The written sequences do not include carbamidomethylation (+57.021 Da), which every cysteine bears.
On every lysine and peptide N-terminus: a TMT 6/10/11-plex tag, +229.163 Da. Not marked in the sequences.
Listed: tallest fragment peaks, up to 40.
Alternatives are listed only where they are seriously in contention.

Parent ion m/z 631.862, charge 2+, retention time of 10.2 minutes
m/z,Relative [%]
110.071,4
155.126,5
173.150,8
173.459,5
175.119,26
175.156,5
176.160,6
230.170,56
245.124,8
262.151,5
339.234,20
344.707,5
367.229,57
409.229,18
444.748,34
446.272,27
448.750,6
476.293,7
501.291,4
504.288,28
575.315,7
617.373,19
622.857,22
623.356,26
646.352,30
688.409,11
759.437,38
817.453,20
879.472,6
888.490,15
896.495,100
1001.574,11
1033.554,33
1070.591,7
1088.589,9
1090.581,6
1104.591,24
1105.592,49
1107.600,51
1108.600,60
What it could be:
* HHLAEAISR | 0.99
Modifications: only the fixed ones | Matched intensity: 70% | Source protein: Outer dynein arm-docking complex subunit 2 (ODAD2, Q5T2S8) | Neutral mass: 1261.709 Da | Order not fixed by the main ion series: none
Identified fragments:
ion	m/z
Imm-H	110.071
y(1)	175.119
whole tag	230.170
y(2)-NH3	245.124
y(2)	262.151
a(1)	339.234
b(4)(2+)	344.707
b(1)	367.229
b(5)(2+)	409.229
b(6)(2+)	444.748
y(4)	446.272
y(8)(2+)	448.750
a(2)	476.293
b(7)(2+)	501.291
b(2)	504.288
y(5)	575.315
b(3)	617.373
p-H2O(2+)	622.857
p-H2O(2+) 13C	623.356
y(6)	646.352
b(4)	688.409
y(7)	759.437
b(5)	817.453
y(8)-NH3	879.472
b(6)	888.490
y(8)	896.495
b(7)	1001.574
b(8)-H2O	1070.591

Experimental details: This sample is of Homo sapiens origin. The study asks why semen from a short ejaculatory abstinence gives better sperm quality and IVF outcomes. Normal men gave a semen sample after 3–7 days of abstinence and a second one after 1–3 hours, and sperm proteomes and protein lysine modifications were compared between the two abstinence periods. Experimental condition: material: sperm from semen; clinical group: normal. Peptides were produced with trypsin as the protease. Which instrument and fragmentation? Orbitrap Fusion and HCD.